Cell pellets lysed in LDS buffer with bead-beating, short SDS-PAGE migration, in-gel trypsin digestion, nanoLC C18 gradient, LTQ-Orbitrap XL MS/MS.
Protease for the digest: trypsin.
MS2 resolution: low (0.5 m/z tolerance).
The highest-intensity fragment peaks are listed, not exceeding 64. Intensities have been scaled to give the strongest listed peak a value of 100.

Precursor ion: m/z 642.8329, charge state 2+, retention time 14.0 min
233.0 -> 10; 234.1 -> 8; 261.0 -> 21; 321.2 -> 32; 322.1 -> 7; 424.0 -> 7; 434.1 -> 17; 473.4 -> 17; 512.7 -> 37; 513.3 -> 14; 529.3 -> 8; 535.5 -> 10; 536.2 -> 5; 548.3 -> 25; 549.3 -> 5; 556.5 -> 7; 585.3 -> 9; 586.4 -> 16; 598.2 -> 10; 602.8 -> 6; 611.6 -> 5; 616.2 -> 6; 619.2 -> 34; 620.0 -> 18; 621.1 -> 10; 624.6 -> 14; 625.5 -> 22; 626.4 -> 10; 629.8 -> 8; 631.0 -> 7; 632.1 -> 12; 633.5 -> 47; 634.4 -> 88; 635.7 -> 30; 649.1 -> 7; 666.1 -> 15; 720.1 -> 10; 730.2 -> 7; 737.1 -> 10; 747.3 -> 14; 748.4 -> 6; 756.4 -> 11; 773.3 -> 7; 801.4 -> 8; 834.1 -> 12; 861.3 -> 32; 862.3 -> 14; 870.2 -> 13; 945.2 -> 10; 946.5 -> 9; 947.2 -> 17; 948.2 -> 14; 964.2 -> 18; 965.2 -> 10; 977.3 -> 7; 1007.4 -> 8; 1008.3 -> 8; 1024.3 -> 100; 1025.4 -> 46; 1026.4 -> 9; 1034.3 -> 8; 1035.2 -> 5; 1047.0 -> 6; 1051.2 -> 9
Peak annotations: 233.0 a2 | 261.0 b2 | 321.2 y3 | 424.0 b3 | 434.1 y4 | 512.7 y9²⁺ | 619.2 y6 | 620.0 y6 isotope | 633.5 precursor-H2O²⁺ | 649.1 b5-NH3 | 666.1 b5 | 720.1 b6-NH3 | 730.2 y7-NH3 | 737.1 b6 | 747.3 y7 | 748.4 y7 isotope | 861.3 y8 | 862.3 y8 isotope | 947.2 b8-NH3 | 964.2 b8 | 965.2 b8 isotope | 1007.4 y9-NH3 | 1024.3 y9 | 1025.4 y9 isotope | 1034.3 b9-NH3 | 1035.2 b9-NH3 isotope
Top hit: IFYNQANLSSK - 0.99
PTMs: none
Elemental formula: C58H89N15O18
Precursor error: +0.2 ppm
Bonds covered: 7 of 10
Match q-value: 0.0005
Precursor neutral mass: 1283.651 Da
Stretches of unproven order: I1-F2, S9-K11